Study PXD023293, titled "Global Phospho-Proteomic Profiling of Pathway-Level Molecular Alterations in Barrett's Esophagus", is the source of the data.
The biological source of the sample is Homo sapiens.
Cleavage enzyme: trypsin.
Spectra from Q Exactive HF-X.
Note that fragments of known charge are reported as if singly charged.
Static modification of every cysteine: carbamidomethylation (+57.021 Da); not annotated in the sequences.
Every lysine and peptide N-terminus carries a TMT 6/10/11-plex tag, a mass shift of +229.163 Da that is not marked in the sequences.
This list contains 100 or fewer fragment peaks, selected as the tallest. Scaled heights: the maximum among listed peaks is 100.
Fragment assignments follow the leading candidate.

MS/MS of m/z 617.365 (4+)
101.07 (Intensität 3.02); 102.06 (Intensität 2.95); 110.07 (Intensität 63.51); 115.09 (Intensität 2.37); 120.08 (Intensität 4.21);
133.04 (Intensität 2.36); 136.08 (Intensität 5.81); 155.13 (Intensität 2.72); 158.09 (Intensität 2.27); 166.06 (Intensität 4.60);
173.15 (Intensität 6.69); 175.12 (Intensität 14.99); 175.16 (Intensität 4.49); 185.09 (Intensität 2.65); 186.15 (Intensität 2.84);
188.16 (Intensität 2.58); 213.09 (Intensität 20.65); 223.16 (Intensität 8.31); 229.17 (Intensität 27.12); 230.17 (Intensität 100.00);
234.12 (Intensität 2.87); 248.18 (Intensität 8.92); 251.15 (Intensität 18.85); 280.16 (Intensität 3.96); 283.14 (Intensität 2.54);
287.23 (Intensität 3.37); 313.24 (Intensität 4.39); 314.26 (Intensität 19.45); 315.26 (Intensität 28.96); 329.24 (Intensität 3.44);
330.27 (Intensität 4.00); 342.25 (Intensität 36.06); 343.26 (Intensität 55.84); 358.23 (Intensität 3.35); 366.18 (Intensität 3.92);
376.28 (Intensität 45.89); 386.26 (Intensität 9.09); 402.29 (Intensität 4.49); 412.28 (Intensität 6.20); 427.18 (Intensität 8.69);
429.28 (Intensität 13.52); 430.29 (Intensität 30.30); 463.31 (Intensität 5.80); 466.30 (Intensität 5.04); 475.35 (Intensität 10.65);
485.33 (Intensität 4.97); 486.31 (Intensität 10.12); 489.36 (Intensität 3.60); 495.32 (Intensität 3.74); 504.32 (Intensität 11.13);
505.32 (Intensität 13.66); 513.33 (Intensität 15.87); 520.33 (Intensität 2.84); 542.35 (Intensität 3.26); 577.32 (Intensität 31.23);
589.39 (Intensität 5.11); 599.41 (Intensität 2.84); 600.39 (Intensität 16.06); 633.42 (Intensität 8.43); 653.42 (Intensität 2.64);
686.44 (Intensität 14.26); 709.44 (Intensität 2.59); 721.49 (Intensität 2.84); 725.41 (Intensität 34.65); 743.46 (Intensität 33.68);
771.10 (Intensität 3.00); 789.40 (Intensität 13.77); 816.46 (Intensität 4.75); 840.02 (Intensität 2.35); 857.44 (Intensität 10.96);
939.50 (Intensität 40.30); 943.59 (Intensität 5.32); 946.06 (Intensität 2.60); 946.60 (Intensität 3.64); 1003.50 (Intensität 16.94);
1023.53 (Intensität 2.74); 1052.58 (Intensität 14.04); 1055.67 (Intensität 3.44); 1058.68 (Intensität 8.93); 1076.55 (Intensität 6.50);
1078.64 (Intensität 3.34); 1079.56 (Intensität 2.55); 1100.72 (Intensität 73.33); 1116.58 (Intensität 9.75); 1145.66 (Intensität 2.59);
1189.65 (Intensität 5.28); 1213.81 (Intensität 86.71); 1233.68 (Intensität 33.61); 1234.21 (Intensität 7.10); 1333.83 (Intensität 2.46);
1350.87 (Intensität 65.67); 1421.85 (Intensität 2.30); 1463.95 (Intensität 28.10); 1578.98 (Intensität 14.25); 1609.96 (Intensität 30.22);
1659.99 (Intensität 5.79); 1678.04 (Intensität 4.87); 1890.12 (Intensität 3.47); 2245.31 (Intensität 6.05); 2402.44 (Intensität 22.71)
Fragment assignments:
* 376.28 = y1 +K
* 475.35 = y2 +V
* 589.39 = y3 +N
* 686.44 = y4 +P
* 743.46 = y5 +G
* 1100.72 = y6 +K
* 1213.81 = y7 +L
* 1350.87 = y8 +H
* 1463.95 = y9 +L
* 1578.98 = y10 +D
* 1678.04 = y11 +V
* 1890.12 = y13 +PD
* 343.26 = b1 +I
* 430.29 = b2 +S
* 577.32 = b3 +M[Oxidation]
* 789.40 = b5 +PD
* 1003.50 = b7 +VD
* 1116.58 = b8 +L
* 542.35 = y6-NH3^2
* 1333.83 = y8-NH3
* 412.28 = b2-H2O
* 513.33 = b3-CH4SO
* 725.41 = b5-CH4SO
* 939.50 = b7-CH4SO
* 1052.58 = b8-CH4SO
* 1189.65 = b9-CH4SO
* 1659.99 = b11-CH4SO
* 315.26 = a1
* 402.29 = a2
* 185.09 = int PD-CO
* 213.09 = int PD
* 223.16 = int LH-CO
* 251.15 = int LH
* 366.18 = int DLH
* 427.18 = int PDVD
* 721.49 = int LHLK
* 110.07 = immonium H
* 230.17 = whole tag
Proposed peptides:
#1 ISM[Oxidation]PDVDLHLKGPNVK (confidence 0.99)
Calculated monoisotopic mass: 2465.4285 Da
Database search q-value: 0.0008
Protein: Neuroblast differentiation-associated protein AHNAK (AHNAK, Q09666)
Precursor neutral mass: 2465.431 Da